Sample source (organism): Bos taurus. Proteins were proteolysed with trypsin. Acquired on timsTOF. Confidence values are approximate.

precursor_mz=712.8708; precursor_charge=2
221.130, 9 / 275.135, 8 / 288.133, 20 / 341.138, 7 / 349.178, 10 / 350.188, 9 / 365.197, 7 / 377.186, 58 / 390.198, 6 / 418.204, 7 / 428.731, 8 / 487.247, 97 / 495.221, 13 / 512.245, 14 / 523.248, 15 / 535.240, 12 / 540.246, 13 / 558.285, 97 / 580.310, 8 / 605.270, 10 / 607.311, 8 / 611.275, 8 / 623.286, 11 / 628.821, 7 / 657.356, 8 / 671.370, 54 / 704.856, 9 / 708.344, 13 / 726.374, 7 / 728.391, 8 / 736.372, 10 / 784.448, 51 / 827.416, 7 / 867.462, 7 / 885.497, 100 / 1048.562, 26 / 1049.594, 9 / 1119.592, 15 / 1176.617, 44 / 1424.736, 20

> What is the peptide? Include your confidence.
  FTGAYTLIAPNEK (confidence 99%)

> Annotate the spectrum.
221.130 = a2, 288.133 = b3-H2O, 377.186 = b4, 390.198 = y3, 487.247 = y4, 512.245 = a5, 540.246 = b5, 558.285 = y5, 580.310 = y11-NH3^2, 623.286 = b6-H2O, 671.370 = y6, 736.372 = b7-H2O, 784.448 = y7, 867.462 = b8, 885.497 = y8, 1048.562 = y9, 1119.592 = y10, 1176.617 = y11, 1424.736 = p

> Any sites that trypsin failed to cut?
None present.